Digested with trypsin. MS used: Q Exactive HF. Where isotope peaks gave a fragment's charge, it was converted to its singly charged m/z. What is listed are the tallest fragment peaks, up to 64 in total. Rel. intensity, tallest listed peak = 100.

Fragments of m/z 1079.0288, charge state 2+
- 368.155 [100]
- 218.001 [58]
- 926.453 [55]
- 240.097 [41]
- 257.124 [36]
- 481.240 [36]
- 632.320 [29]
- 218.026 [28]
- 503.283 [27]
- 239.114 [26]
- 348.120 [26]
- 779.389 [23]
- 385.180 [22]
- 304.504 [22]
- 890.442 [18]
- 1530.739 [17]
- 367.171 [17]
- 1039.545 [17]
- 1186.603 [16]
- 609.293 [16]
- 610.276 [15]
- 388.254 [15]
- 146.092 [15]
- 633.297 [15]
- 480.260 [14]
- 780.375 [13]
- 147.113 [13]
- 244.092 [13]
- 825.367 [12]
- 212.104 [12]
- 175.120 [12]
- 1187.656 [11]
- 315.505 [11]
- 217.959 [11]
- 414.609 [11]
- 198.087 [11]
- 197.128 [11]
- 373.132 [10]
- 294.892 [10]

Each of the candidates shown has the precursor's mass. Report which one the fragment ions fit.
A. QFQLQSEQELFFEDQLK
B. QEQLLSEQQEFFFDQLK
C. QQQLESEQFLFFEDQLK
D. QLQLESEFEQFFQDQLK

C, which is QQQLESEQFLFFEDQLK. Matching the b and y ions to the spectrum gives 7 for A, 3 for B, 11 for C and 3 for D.

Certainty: 0.99
What each peak is: 147.113 [y1] | 388.254 [y3] | 503.283 [y4] | 632.320 [y5] | 779.389 [y6] | 926.453 [y7] | 1039.545 [y8] | 1186.603 [y9] | 1530.739 [y12] | 257.124 [b2] | 385.180 [b3] | 239.114 [b2-H2O] | 240.097 [b2-NH3] | 367.171 [b3-H2O] | 368.155 [b3-NH3] | 480.260 [b4-H2O] | 481.240 [b4-NH3] | 609.293 [b5-H2O] | 610.276 [b5-NH3] | 825.367 [b7-H2O] | 244.092 [internal DQ] | 373.132 [internal EDQ]